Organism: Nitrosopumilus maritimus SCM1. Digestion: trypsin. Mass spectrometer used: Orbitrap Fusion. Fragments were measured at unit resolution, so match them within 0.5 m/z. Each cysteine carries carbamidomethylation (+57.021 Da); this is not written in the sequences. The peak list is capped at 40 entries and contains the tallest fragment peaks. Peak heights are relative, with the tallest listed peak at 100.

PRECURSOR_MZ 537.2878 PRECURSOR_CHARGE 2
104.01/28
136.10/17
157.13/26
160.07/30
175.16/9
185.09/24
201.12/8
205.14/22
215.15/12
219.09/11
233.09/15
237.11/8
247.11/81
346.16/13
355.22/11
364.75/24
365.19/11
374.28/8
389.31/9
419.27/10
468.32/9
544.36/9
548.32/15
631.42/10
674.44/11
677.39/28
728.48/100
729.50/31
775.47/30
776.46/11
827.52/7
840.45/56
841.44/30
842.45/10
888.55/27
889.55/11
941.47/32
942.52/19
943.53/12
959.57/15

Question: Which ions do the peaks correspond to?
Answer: 374.28 y3; 544.36 y5; 631.42 y6; 728.48 y7; 364.75 y7^2; 827.52 y8; 247.11 b2; 346.16 b3; 219.09 a2; 729.50 y7+i

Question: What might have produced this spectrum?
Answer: MDVPSGLLNK [0.99]

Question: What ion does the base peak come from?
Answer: mz=728.48; ion=y7; description=the last 7 residues (PSGLLNK), charge 1+